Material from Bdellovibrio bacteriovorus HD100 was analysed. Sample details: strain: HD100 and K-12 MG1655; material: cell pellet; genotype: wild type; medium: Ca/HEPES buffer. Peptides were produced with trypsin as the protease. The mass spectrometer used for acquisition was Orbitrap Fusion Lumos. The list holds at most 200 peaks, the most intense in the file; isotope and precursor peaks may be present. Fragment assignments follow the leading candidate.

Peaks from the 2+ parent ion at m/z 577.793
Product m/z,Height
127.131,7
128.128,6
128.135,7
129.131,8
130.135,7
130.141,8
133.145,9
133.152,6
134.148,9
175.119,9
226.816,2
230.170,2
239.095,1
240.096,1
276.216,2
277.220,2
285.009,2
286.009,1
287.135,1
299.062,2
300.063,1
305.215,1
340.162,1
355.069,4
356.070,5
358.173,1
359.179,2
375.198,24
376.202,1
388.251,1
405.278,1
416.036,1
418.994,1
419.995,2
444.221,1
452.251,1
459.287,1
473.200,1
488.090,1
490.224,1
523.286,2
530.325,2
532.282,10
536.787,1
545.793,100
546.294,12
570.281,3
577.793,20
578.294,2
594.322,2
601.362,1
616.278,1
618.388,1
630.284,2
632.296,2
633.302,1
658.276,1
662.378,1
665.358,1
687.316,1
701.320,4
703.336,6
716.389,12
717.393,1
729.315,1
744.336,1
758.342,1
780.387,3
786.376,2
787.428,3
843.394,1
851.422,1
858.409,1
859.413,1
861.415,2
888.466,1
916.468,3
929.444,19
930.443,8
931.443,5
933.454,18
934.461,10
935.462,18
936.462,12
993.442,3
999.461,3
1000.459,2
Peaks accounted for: 175.119 (y1+), 375.198 (y3+), 490.224 (y4+), 632.296 (y6+), 703.336 (y7+), 452.251 (b1+), 523.286 (b2+), 594.322 (b3+), 665.358 (b4+), 780.387 (b5+), 851.422 (b6+), 287.135 (y2-NH3+), 358.173 (y3-NH3+), 473.200 (y4-NH3+), 459.287 (b2-CH4SO+), 530.325 (b3-CH4SO+), 601.362 (b4-CH4SO+), 716.389 (b5-CH4SO+), 787.428 (b6-CH4SO+), 916.468 (b7-CH4SO+), 545.793 (p-CH4SO++), 577.793 (p++), 305.215 (tag ion), 127.131 (reporter ion), 128.128 (reporter ion), 128.135 (reporter ion), 129.131 (reporter ion), 130.135 (reporter ion), 130.141 (reporter ion), 133.145 (reporter ion), 133.152 (reporter ion), 134.148 (reporter ion), 376.202 (y3+ 13C), 546.294 (p-CH4SO++ 13C), 578.294 (p++ 13C), 633.302 (y6+ 13C), 717.393 (b5-CH4SO+ 13C)
Top candidate: [TMTpro]-M[Oxidation]AAADAER, 99%
Mods: a TMTpro tag on the N-terminus and oxidation on M1
Formula: C40[13C]7H80N12[15N]2O17S
Calculated mass: 1153.5722 Da
Explained intensity: 62%
Cleavages seen: 7 of 7
Source protein: Protein containing CheY-like receiver (Bd2469, Q6MKD1)
Protein positions: 206-213
Observed mass: 1153.571 Da
Order taken from the database: none